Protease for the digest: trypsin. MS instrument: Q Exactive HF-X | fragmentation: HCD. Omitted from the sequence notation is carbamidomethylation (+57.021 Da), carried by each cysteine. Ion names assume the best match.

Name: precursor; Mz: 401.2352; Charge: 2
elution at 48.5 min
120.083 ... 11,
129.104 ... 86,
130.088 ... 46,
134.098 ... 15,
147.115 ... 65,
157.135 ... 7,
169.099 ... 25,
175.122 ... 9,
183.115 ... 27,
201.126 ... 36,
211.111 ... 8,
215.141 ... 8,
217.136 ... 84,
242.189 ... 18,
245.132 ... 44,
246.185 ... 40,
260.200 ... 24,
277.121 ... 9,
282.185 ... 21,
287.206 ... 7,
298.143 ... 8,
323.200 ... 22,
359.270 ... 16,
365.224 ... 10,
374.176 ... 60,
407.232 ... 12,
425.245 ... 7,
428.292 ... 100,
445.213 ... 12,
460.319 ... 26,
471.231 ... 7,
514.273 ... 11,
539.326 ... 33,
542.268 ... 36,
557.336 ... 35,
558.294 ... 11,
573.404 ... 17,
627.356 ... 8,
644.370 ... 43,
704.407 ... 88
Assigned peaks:
m/z 120.083: imm. F
m/z 129.104: y1-H2O
m/z 130.088: y1-NH3
m/z 147.115: y1
m/z 169.099: PA internal
m/z 217.136: a2
m/z 242.189: y2-H2O
m/z 245.132: b2
m/z 260.200: y2
m/z 277.121: FE internal
m/z 282.185: PAI internal
m/z 298.143: EPA internal
m/z 374.176: b3
m/z 428.292: y4
m/z 445.213: FEPA internal
m/z 471.231: b4
m/z 514.273: a5
m/z 539.326: y5-H2O
m/z 542.268: b5
m/z 557.336: y5
m/z 704.407: y6
Peptide: PFEPAIK (99%)
Mods: none | Molecular formula: C39H60N8O10 | Monoisotopic mass: 800.4432 Da | Error: +15.7 ppm | Explained intensity: 71% | Cleavages seen: 6 of 6 | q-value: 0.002 | Protein match: LysR family transcriptional regulator (RAK27_17925, A0AAW9JY99) | Protein positions: 270-276 | Cleavage: one end was not made by the enzyme